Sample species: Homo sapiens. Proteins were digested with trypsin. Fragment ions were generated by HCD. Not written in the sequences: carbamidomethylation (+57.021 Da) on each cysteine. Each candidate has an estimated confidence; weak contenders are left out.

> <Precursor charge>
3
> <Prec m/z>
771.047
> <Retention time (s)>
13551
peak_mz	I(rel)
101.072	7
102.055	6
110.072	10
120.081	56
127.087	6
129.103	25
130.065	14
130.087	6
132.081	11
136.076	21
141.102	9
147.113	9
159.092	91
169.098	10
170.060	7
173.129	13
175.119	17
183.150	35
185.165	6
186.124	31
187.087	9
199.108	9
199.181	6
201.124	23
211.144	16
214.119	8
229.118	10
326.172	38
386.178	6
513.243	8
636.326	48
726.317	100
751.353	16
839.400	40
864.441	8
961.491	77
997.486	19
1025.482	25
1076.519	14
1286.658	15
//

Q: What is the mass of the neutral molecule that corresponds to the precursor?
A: The neutral mass is 2310.119 Da, from (m/z − 1.00728) × 3.

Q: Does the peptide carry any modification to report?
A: Reportable modification: yes; deamidation on N15.

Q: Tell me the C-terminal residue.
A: R = arginine.

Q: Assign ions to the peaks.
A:
y1 +R	175.119
y5	636.326
y6 +N(deam)	751.353
y7 +L	864.441
y8 +P	961.491
y9 +D	1076.519
y11 +PL	1286.658
b3 +NRD	386.178
b7	726.317
b8 +I	839.400
b9 +W	1025.482
b9++	513.243
a9	997.486
int(PA-CO)	141.102
int(PA)	169.098
int(PL-CO)	183.150
int(DI-CO)	201.124
int(PL)	211.144
int(DI)	229.118
int(PLD)	326.172
F immonium	120.081
W immonium	159.092

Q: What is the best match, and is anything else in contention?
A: NRDGPADIWPLDPLN(deam)GAWFR
Probability correct: 99%

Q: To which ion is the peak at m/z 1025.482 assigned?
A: m/z 1025.482 is labelled b9, which refers to the first 9 residues (NRDGPADIW), charge 1+.

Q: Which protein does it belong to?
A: N-acylethanolamine-hydrolyzing acid amidase (NAAA, Q02083), residues 264 to 283.

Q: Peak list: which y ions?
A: y1, y5, y6, y7, y8, y9 and y11.

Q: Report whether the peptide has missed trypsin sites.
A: missed=1; after R2.